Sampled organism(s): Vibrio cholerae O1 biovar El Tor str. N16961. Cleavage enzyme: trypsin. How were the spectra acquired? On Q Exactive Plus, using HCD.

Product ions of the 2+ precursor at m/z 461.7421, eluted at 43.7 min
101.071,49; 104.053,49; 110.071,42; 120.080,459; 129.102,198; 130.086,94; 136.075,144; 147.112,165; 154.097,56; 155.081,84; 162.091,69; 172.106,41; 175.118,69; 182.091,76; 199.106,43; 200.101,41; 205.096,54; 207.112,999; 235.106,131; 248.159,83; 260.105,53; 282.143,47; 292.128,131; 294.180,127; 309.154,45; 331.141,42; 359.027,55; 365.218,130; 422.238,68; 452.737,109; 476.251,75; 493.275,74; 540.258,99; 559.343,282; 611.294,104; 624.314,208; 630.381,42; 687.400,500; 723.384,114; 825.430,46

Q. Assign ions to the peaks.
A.
* 147.112 = y1
* 294.180 = y2
* 365.218 = y3
* 493.275 = y4
* 624.314 = y5
* 723.384 = y6
* 200.101 = b2
* 129.102 = y1-H2O
* 130.086 = y1-NH3
* 476.251 = y4-NH3
* 182.091 = b2-H2O
* 282.143 = b3-NH3
* 540.258 = b5-H2O
* 611.294 = b6-H2O
* 101.071 = a1
* 172.106 = a2
* 452.737 = precursor-H2O++
* 331.141 = int. MQA
* 104.053 = immonium M
* 120.080 = immonium F

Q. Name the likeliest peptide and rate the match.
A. QAVMQAFK 0.99

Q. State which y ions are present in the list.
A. y1, y2, y3, y4, y5 and y6.

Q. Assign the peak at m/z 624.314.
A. That's y5 at m/z 624.314, in other words the last 5 residues (MQAFK), charge 1+.

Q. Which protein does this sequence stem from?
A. ATP-dependent DNA helicase RecG (VC_2711, Q9KNM1), residues 532 to 539.

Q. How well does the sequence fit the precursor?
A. The m/z calculates to 461.7444, so the error is -5.0 ppm.